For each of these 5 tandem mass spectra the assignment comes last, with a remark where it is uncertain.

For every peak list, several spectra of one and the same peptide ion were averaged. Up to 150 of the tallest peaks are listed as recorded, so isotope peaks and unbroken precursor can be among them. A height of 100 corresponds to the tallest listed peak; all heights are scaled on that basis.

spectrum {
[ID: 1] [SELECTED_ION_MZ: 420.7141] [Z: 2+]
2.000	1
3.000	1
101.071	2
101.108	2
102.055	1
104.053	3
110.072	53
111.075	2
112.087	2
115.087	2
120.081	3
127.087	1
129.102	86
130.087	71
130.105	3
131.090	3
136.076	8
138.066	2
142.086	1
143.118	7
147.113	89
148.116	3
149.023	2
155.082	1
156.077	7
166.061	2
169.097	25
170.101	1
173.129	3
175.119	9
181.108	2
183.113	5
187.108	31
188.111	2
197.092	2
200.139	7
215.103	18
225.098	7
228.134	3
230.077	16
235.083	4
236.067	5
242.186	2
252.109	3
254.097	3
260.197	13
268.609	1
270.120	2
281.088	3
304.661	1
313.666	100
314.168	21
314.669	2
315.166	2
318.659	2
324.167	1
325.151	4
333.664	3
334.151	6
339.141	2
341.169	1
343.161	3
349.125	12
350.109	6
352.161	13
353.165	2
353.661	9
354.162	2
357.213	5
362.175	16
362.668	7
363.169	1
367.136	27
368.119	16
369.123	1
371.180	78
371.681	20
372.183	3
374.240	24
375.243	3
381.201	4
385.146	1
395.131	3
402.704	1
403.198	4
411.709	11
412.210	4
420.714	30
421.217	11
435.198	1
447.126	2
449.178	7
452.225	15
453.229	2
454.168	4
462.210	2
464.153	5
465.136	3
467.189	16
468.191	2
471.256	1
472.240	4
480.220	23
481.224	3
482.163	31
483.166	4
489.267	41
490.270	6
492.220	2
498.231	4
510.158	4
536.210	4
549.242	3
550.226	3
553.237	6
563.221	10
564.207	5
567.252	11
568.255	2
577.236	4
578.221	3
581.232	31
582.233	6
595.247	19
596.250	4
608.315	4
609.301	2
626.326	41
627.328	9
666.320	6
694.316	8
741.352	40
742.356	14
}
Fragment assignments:
147.113 y1
260.197 y2
374.240 y3
489.267 y4
626.326 y5
313.666 y5++
741.352 y6
371.180 y6++
215.103 b2
352.161 b3
467.189 b4
581.232 b5
694.316 b6
129.102 y1-H2O
130.087 y1-NH3
242.186 y2-H2O
357.213 y3-NH3
471.256 y4-H2O
472.240 y4-NH3
608.315 y5-H2O
609.301 y5-NH3
304.661 y5-H2O++
362.175 y6-H2O++
362.668 y6-NH3++
197.092 b2-H2O
334.151 b3-H2O
449.178 b4-H2O
563.221 b5-H2O
564.207 b5-NH3
187.108 a2
324.167 a3
553.237 a5
666.320 a6
411.709 p-H2O++
420.714 p++
200.139 internal-NI-CO
228.134 internal-NI
230.077 internal-DN
343.161 internal-DNI
367.136 internal-HDN
368.119 internal-DHD
480.220 internal-HDNI
482.163 internal-DHDN
101.108 imm(K)
110.072 imm(H)
111.075 imm(H) iso1
130.105 y1-H2O iso1
131.090 y1-NH3 iso1
148.116 y1 iso1
188.111 a2 iso1
314.168 y5++ iso1
314.669 y5++ iso2
353.165 b3 iso1
363.169 y6-NH3++ iso1
369.123 internal-DHD iso1
371.681 y6++ iso1
372.183 y6++ iso2
375.243 y3 iso1
412.210 p-H2O++ iso1
421.217 p++ iso1
468.191 b4 iso1
481.224 internal-HDNI iso1
483.166 internal-DHDN iso1
490.270 y4 iso1
582.233 b5 iso1
627.328 y5 iso1
742.356 y6 iso1
Top hit: VDHDNIK (99%)

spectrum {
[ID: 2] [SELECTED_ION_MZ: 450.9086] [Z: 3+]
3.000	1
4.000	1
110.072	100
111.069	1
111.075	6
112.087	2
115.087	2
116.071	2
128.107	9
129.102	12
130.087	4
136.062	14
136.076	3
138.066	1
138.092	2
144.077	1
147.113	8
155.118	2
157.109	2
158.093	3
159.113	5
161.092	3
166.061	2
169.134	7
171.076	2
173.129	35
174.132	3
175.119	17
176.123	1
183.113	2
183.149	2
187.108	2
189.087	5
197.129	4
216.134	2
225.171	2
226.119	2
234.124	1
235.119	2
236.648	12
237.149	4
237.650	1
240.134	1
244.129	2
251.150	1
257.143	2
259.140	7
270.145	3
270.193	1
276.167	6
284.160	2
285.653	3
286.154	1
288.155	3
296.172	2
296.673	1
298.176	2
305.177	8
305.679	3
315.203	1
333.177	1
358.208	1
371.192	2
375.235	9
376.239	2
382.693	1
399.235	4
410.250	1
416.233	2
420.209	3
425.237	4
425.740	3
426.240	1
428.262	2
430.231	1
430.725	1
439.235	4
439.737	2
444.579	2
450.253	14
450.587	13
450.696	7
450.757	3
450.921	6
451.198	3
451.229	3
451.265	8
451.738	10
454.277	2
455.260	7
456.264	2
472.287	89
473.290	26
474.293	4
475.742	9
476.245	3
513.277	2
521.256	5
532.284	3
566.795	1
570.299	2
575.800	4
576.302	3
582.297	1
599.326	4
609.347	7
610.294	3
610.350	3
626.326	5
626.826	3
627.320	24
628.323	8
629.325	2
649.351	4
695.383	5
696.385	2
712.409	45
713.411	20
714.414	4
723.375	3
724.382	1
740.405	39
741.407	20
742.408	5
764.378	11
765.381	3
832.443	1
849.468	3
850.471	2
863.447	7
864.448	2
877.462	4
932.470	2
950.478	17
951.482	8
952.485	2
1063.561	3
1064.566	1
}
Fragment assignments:
147.113 y1
333.177 y3
420.209 y4
521.256 y5
649.351 y6
764.378 y7
382.693 y7++
863.447 y8
950.478 y9
475.742 y9++
1063.561 y10
532.284 y10++
575.800 y11++
626.326 y12++
288.155 b3
129.102 y1-H2O
130.087 y1-NH3
932.470 y9-H2O
566.795 y11-H2O++
183.113 b2-H2O
270.145 b3-H2O
173.129 a2
430.231 internal-SVDK
174.132 a2 iso1
476.245 y9++ iso1
576.302 y11++ iso1
626.826 y12++ iso1
765.381 y7 iso1
864.448 y8 iso1
951.482 y9 iso1
952.485 y9 iso2
1064.566 y10 iso1
Top hit: VTSLSVDKTSGEK (99%)

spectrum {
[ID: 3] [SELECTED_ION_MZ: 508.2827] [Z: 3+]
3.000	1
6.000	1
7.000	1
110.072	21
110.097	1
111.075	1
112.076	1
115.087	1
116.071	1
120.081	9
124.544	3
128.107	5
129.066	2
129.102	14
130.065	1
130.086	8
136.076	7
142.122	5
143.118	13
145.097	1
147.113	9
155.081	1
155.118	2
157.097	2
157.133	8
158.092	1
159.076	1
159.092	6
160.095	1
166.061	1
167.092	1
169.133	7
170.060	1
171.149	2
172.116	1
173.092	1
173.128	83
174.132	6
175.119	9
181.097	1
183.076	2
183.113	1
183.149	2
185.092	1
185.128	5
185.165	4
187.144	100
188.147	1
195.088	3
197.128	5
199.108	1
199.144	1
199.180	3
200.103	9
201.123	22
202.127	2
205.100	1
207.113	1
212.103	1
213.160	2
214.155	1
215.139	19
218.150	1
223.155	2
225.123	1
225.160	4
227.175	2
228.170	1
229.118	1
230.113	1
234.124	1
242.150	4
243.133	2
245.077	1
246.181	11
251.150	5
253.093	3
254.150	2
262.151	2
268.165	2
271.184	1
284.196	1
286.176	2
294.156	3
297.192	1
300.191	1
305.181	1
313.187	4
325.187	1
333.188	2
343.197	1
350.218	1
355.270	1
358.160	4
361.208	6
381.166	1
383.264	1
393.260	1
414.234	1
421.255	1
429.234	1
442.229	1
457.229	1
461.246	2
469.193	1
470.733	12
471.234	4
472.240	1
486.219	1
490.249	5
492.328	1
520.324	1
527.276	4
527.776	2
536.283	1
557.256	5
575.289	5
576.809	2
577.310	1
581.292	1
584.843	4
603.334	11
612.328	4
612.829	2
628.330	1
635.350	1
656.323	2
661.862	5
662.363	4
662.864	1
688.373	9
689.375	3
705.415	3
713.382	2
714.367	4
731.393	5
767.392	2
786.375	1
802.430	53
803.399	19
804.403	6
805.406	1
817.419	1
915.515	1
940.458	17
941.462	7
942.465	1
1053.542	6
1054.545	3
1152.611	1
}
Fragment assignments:
175.119 y1
262.151 y2
333.188 y3
461.246 y4
575.289 y5
688.373 y6
803.399 y7
940.458 y8
470.733 y8++
1053.542 y9
527.276 y9++
1152.611 y10
576.809 y10++
612.328 y11++
661.862 y12++
201.123 b2
300.191 b3
158.092 y1-NH3
786.375 y7-NH3
183.113 b2-H2O
173.128 a2
284.196 internal-AVL
350.218 internal-VLH
383.264 internal-VAVL
421.255 internal-AVLH
110.072 imm(H)
111.075 imm(H) iso1
174.132 a2 iso1
202.127 b2 iso1
471.234 y8++ iso1
527.776 y9++ iso1
577.310 y10++ iso1
612.829 y11++ iso1
662.363 y12++ iso1
662.864 y12++ iso2
689.375 y6 iso1
804.403 y7 iso1
805.406 y7 iso2
941.462 y8 iso1
942.465 y8 iso2
1054.545 y9 iso1
Top hit: TVVAVLHDLNQASR (99%)

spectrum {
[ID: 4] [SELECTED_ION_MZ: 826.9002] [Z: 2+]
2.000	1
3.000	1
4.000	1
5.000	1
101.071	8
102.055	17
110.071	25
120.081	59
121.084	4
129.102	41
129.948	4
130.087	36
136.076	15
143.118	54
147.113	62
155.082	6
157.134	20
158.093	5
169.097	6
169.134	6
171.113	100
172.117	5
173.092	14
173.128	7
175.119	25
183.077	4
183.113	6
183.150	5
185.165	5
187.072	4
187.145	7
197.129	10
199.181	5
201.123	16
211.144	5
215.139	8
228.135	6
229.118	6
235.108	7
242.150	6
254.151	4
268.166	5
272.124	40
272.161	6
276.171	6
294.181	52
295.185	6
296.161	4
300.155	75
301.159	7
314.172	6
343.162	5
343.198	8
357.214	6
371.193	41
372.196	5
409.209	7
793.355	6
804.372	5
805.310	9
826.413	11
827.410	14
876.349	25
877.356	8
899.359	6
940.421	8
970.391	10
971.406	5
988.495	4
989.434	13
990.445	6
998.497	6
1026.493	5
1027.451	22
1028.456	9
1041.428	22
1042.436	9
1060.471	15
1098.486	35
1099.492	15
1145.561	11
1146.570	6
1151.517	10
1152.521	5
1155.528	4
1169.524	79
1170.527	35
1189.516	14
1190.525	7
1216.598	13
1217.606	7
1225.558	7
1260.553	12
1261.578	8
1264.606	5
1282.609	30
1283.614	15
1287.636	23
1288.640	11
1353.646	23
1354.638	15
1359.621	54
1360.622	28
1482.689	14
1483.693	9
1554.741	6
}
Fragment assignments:
147.113 y1
294.181 y2
793.355 y7
940.421 y8
1027.451 y9
1098.486 y10
1169.524 y11
1282.609 y12
1353.646 y13
1482.689 y14
171.113 b2
300.155 b3
371.193 b4
1359.621 b14
129.102 y1-H2O
130.087 y1-NH3
276.171 y2-H2O
1151.517 y11-H2O
1264.606 y12-H2O
143.118 a2
272.161 a3
343.198 a4
235.108 internal-SF
272.124 internal-AEA
296.161 internal-EAI-H2O
314.172 internal-EAI
102.055 imm(E)
120.081 imm(F)
121.084 imm(F) iso1
172.117 b2 iso1
295.185 y2 iso1
301.159 b3 iso1
372.196 b4 iso1
1028.456 y9 iso1
1099.492 y10 iso1
1152.521 y11-H2O iso1
1170.527 y11 iso1
1283.614 y12 iso1
1354.638 y13 iso1
1360.622 b14 iso1
1483.693 y14 iso1
Top hit: VAEAIAASFGSFADFK with a sodium ion in place of a proton (+21.982 Da); the site is not settled (99%)

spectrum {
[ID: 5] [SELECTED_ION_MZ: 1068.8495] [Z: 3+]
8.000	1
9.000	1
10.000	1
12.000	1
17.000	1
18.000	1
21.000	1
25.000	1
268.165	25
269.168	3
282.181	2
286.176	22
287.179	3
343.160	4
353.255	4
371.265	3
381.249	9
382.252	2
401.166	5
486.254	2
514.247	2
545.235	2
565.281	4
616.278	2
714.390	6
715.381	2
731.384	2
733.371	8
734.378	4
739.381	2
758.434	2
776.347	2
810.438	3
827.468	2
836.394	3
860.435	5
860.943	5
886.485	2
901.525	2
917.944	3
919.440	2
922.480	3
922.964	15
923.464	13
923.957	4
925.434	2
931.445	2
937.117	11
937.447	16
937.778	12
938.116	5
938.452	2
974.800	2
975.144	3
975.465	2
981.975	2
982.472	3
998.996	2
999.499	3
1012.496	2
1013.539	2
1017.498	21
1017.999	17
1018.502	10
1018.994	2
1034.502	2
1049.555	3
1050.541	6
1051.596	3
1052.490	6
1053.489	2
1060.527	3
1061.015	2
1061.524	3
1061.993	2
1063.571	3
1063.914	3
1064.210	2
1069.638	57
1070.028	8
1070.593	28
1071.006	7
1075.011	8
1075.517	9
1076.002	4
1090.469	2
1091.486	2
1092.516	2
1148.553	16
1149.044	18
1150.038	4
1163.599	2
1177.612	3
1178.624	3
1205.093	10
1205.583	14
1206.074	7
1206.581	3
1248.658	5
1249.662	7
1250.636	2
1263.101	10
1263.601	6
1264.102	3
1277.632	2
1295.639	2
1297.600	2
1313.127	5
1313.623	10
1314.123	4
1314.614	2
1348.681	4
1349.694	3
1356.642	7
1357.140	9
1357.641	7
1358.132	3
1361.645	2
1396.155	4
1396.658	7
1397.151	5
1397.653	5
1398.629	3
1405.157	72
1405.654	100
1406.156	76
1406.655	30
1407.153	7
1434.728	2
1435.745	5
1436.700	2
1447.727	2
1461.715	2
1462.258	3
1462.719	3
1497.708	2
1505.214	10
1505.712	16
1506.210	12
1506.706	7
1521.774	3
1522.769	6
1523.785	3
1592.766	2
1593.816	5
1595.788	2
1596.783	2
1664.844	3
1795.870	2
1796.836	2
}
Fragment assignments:
758.434 y7
886.485 y8
1049.555 y9
1177.612 y10
1248.658 y11
1434.728 y12
1521.774 y13
1592.766 y14
1277.632 y24++
1052.490 b10
1295.639 b13
975.465 y18-NH3++
1034.502 b10-H2O
1053.489 b10 iso1
1178.624 y10 iso1
1249.662 y11 iso1
Top hit: VMIGYSDSAKDAGVM[Oxidation]AASWAQYQAQDALIK (70%) or VM[Oxidation]IGYSDSAKDAGVMAASWAQYQAQDALIK (20%)

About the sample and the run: The sample derives from Escherichia coli. Dissociation method: HCD.